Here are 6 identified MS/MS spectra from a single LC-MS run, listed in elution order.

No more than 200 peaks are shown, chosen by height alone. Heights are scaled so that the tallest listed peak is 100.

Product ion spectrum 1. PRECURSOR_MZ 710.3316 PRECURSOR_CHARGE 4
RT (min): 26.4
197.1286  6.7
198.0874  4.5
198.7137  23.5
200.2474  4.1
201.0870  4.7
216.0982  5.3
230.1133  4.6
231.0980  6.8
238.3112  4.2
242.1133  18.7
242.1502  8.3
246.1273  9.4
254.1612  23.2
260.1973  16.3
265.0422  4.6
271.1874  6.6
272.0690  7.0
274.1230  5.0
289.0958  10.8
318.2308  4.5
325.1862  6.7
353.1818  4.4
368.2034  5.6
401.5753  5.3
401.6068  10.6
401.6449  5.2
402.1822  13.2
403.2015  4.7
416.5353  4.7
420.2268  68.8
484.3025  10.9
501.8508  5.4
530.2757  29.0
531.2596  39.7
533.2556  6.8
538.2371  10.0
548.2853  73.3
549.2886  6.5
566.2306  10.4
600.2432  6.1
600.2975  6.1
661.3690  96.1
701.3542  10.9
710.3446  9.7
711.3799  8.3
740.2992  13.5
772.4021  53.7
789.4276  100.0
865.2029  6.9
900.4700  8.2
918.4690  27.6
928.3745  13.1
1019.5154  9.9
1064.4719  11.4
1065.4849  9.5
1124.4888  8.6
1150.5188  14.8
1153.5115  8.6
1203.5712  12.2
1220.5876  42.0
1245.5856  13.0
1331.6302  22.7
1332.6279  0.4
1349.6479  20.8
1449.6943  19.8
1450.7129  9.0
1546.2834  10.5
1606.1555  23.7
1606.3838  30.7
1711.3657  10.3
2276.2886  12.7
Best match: TSAENNHSSPVQHTQSNTEQIQC(+57.02)IK
Confidence: 90%
Close rivals: none
Calculated monoisotopic mass: 2837.2998 Da; Matched intensity: 65%; Cleavages seen: 11 of 24; Order not fixed by the main ion series: T1-S9, P10-V11, Q12-H13, T14-Q15, S16-N17, I24-K25
Explained peaks:
  197.1286 int(PV)
  198.0874 int(QS-H2O)
  201.0870 int(AE)
  216.0982 int(QS)
  230.1133 int(TQ)
  231.0980 int(TE)
  242.1133 b3-H2O
  242.1502 int(QI)
  246.1273 int(C(+57.02)I-CO)
  260.1973 y2
  274.1230 int(C(+57.02)I)
  289.0958 int(QC(+57.02))
  325.1862 int(PVQ)
  402.1822 int(IQC(+57.02))
  403.2015 y3-NH3
  420.2268 y3
  530.2757 y4-H2O
  531.2596 y4-NH3
  548.2853 y4
  549.2886 y4 iso1
  661.3690 y5
  772.4021 y6-NH3
  789.4276 y6
  918.4690 y7
  928.3745 b9
  1019.5154 y8
  1124.4888 b11
  1203.5712 y10-NH3
  1220.5876 y10
  1331.6302 y11-NH3
  1332.6279 y11-NH3 iso1
  1449.6943 y12

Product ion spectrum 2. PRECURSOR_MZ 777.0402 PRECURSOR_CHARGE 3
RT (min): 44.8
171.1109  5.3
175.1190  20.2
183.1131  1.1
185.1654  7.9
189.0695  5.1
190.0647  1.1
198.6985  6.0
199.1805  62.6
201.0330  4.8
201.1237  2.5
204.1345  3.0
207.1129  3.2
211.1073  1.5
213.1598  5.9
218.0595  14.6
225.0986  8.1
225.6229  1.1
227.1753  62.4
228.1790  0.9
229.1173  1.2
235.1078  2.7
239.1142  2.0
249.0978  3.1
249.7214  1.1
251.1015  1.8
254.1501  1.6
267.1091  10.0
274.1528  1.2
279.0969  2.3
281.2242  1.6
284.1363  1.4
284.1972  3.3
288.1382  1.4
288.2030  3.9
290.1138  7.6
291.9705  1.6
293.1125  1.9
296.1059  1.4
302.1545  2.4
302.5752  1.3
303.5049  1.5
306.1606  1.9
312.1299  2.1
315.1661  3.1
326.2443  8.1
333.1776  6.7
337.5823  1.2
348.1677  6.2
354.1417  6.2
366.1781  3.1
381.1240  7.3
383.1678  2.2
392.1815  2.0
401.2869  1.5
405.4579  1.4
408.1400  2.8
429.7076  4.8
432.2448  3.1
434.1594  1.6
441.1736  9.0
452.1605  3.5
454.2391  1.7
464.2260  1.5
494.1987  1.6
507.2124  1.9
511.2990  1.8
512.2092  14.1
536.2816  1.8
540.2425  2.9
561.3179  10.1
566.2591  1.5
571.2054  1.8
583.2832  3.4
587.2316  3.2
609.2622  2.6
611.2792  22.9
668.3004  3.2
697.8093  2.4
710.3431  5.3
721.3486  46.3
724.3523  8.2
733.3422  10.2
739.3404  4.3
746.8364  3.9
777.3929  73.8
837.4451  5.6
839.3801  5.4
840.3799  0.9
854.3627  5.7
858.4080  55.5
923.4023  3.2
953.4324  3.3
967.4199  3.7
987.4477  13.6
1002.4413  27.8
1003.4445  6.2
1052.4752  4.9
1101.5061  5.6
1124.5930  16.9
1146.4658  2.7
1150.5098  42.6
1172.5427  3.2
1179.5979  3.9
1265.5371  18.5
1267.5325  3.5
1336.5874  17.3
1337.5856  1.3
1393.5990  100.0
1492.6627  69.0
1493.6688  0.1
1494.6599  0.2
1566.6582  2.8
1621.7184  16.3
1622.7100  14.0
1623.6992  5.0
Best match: ILVASSHEVGADYEHC(+57.02)C(+57.02)LLR
Confidence: 99%
Close rivals: none
Calculated monoisotopic mass: 2328.0991 Da; Matched intensity: 68%; Cleavages seen: 17 of 19; Order not fixed by the main ion series: A4-S5, S6-H7
Explained peaks:
  171.1109 int(VA)
  175.1190 y1
  185.1654 int(LV-CO)
  199.1805 a2
  201.1237 int(EV-CO)
  211.1073 int(EV-H2O)
  213.1598 int(LV)
  225.0986 int(SH)
  227.1753 b2
  228.1790 b2 iso1
  229.1173 int(EV)
  239.1142 int(HE-CO)
  249.0978 int(HE-H2O)
  251.1015 int(DY-CO)
  267.1091 int(HE)
  279.0969 int(DY)
  284.1972 int(LVA)
  288.2030 y2
  293.1125 int(YE)
  312.1299 int(SSH)
  326.2443 b3
  348.1677 int(HEV-H2O)
  354.1417 int(SHE)
  366.1781 int(HEV)
  383.1678 int(ASSH)
  401.2869 y3
  408.1400 int(DYE)
  429.7076 y6++
  441.1736 int(SSHE)
  561.3179 y4
  721.3486 y5
  739.3404 y19+++
  746.8364 y12++
  837.4451 b8
  858.4080 y6
  923.4023 y15++
  987.4477 y7
  1002.4413 y17++
  1150.5098 y8
  1179.5979 b12
  1265.5371 y9
  1336.5874 y10
  1337.5856 y10 iso1
  1393.5990 y11
  1492.6627 y12
  1493.6688 y12 iso1
  1621.7184 y13
  1622.7100 y13 iso1

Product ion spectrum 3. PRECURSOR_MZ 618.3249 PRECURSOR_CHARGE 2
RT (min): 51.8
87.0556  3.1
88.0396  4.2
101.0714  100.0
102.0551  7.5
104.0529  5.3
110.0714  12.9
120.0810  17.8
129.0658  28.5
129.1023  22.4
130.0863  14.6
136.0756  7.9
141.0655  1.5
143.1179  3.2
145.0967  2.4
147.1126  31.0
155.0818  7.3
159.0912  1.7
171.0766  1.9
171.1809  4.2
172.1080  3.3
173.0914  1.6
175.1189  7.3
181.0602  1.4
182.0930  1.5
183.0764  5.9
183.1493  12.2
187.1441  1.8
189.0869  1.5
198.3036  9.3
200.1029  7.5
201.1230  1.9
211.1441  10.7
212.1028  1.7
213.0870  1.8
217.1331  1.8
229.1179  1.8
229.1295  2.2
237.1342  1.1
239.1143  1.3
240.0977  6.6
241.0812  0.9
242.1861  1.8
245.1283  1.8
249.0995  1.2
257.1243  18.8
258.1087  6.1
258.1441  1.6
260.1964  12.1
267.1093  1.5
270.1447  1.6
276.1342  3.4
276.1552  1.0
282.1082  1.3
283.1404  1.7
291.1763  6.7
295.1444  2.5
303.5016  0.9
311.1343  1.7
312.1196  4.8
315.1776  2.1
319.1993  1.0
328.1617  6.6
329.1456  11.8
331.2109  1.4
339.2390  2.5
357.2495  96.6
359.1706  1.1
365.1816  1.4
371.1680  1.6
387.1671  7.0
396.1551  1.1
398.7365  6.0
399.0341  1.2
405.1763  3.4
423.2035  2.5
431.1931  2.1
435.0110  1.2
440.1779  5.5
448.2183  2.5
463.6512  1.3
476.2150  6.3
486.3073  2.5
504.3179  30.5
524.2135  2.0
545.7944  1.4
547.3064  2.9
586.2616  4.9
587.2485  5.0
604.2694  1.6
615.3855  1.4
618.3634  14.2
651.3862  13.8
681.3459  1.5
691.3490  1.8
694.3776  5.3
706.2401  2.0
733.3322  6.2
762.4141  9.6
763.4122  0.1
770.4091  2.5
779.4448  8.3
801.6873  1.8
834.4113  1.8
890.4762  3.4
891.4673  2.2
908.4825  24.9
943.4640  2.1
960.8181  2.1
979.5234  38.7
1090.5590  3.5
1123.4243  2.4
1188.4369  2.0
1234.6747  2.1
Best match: GAQAEQFFPLK
Confidence: 99%
Close rivals: none
Calculated monoisotopic mass: 1234.6346 Da; Matched intensity: 74%; Cleavages seen: 9 of 10; Order not fixed by the main ion series: G1-A2
Explained peaks:
  101.0714 a2
  102.0551 E immonium
  120.0810 F immonium
  129.0658 b2
  129.1023 y1-H2O
  130.0863 y1-NH3
  147.1126 y1
  172.1080 int(AQ-CO)
  183.1493 int(PL-CO)
  200.1029 int(AQ)
  211.1441 int(PL)
  217.1331 int(FP-CO)
  229.1295 a3
  239.1143 b3-H2O
  240.0977 b3-NH3
  242.1861 y2-H2O
  245.1283 int(FP)
  257.1243 b3
  258.1087 int(EQ)
  260.1964 y2
  276.1342 int(QF)
  295.1444 int(FF)
  311.1343 b4-NH3
  328.1617 b4
  329.1456 int(QAE)
  339.2390 y3-H2O
  357.2495 y3
  387.1671 int(EQF-H2O)
  405.1763 int(EQF)
  423.2035 int(QFF)
  440.1779 b5-NH3
  476.2150 int(AEQF)
  486.3073 y4-H2O
  504.3179 y4
  651.3862 y5
  762.4141 y6-NH3
  763.4122 y6-NH3 iso1
  779.4448 y6
  890.4762 y7-H2O
  891.4673 y7-NH3
  908.4825 y7
  979.5234 y8
  1090.5590 y9-NH3

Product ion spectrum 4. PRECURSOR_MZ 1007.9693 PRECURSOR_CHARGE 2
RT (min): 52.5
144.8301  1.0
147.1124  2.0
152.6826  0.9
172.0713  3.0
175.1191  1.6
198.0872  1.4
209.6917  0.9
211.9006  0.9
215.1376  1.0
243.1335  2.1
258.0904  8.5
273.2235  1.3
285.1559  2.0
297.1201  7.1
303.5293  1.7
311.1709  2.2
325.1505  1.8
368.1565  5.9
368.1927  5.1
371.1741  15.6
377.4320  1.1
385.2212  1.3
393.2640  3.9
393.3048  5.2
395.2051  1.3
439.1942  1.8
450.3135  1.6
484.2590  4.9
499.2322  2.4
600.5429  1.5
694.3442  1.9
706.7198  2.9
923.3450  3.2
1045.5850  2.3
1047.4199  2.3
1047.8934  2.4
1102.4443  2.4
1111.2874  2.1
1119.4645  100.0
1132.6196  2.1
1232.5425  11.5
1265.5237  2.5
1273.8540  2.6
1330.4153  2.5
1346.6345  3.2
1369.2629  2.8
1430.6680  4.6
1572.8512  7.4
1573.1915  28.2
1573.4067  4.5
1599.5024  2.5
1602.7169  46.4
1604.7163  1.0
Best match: NGIGAPC(+57.02)IIPVC(+57.02)AGNC(+57.02)GER
Confidence: 90%
Close rivals: none
Calculated monoisotopic mass: 2013.9183 Da; Matched intensity: 61%; Cleavages seen: 7 of 18; Order not fixed by the main ion series: N1-G2, G4-A5, P6-I8, P10-V11, C12-E18
Explained peaks:
  172.0713 b2
  175.1191 y1
  258.0904 int(PC(+57.02))
  285.1559 b3
  325.1505 b4-NH3
  371.1741 int(PC(+57.02)I)
  395.2051 b5-H2O
  484.2590 int(PC(+57.02)II)
  923.3450 y8
  1102.4443 y10-NH3
  1119.4645 y10
  1232.5425 y11
  1602.7169 y14

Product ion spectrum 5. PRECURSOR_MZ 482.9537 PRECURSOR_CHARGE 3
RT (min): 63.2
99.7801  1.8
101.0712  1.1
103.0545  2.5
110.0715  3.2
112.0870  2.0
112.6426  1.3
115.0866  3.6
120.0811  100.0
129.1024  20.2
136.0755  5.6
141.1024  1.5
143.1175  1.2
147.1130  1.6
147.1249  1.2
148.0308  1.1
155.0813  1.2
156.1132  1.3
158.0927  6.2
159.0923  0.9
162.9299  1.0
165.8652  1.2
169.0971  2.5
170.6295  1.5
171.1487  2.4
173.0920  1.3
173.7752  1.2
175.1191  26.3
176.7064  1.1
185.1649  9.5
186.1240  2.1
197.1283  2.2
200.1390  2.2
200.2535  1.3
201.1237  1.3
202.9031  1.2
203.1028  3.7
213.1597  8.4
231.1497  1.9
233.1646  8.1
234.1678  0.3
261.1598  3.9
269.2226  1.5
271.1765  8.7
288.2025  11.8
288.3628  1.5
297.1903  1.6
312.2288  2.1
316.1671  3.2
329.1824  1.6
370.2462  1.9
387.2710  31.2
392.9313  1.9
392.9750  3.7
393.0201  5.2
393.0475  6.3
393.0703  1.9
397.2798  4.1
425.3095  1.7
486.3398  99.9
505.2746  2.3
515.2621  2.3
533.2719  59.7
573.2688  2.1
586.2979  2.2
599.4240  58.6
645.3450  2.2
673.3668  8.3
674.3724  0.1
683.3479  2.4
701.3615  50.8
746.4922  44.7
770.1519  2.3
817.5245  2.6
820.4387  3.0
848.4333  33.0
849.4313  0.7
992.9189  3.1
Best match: KAEGFPAFIVVLR
Confidence: 99%
Close rivals: none
Calculated monoisotopic mass: 1445.8395 Da; Matched intensity: 84%; Cleavages seen: 10 of 12; Order not fixed by the main ion series: K1-A2, G4-F5
Explained peaks:
  112.0870 R-NH3 immonium
  120.0811 F immonium
  141.1024 int(PA-CO)
  158.0927 y1-NH3
  169.0971 int(PA)
  175.1191 y1
  185.1649 int(IV-CO)
  200.1390 b2
  213.1597 int(IV)
  233.1646 int(FI-CO)
  234.1678 int(FI-CO) iso1
  261.1598 int(FI)
  271.1765 y2-NH3
  288.2025 y2
  312.2288 int(IVV)
  316.1671 int(FPA)
  329.1824 b3
  370.2462 y3-NH3
  387.2710 y3
  425.3095 int(IVVL)
  486.3398 y4
  505.2746 a5
  515.2621 b5-H2O
  533.2719 b5
  599.4240 y5
  673.3668 a7
  674.3724 a7 iso1
  683.3479 b7-H2O
  701.3615 b7
  746.4922 y6
  817.5245 y7
  820.4387 a8
  848.4333 b8
  849.4313 b8 iso1

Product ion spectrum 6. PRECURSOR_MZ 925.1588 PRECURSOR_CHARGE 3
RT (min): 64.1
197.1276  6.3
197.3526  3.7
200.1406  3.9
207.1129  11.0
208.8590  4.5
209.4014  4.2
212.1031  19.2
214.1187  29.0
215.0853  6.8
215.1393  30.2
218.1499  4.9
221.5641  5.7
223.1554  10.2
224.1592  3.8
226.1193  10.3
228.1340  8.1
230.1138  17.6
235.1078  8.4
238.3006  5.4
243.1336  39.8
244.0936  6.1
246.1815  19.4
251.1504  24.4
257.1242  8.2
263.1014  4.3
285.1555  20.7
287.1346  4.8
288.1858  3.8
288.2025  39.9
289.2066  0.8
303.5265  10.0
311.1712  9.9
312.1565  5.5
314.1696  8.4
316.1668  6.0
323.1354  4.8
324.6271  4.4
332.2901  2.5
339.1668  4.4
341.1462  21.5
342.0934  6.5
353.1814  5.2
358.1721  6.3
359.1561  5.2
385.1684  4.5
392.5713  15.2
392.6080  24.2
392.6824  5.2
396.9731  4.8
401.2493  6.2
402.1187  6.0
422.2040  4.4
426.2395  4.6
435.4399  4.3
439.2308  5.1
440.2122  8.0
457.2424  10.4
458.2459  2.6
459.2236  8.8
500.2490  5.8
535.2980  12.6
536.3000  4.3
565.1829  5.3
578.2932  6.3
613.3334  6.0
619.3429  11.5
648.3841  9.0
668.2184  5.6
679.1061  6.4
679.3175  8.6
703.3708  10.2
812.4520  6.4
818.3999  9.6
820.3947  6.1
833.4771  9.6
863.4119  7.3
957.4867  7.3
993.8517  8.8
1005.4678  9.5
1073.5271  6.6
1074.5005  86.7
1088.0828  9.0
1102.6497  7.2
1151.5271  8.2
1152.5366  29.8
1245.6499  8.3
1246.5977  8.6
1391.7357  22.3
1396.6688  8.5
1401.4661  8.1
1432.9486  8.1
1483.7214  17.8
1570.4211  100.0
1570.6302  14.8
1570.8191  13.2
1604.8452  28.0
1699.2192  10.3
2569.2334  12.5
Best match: IEAGTQVQQTLNVEC(+57.02)LRPFTEIVK
Confidence: 90%
Close rivals: none
Calculated monoisotopic mass: 2772.4480 Da; Matched intensity: 14%; Cleavages seen: 6 of 23; Order not fixed by the main ion series: I1-E2, G4-L11, N12-V13, E14-R17, P18-I22, V23-K24
Explained peaks:
  215.1393 a2
  243.1336 b2
  246.1815 y2
  314.1696 b3
  353.1814 b4-H2O
  833.4771 y7
  1391.7357 y11
  1604.8452 y13
Probably co-isolated: NVAIHLPVDFVTADKFADDANTEIR, 3+, precursor 924.47. Ions: b2 214.1187, b3 285.1555, y2 288.2025, b5 535.2980, b6 648.3841, y6 703.3708, y7 818.3999, y10 1151.5271

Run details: The sample comes from Schistosoma mansoni. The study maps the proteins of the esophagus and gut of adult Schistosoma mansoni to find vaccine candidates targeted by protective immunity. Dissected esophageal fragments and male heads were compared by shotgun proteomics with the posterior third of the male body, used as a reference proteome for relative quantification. Sample conditions: material: esophageal fragment; time: adult, 45 days after mouse infection. Cleavage enzyme: trypsin.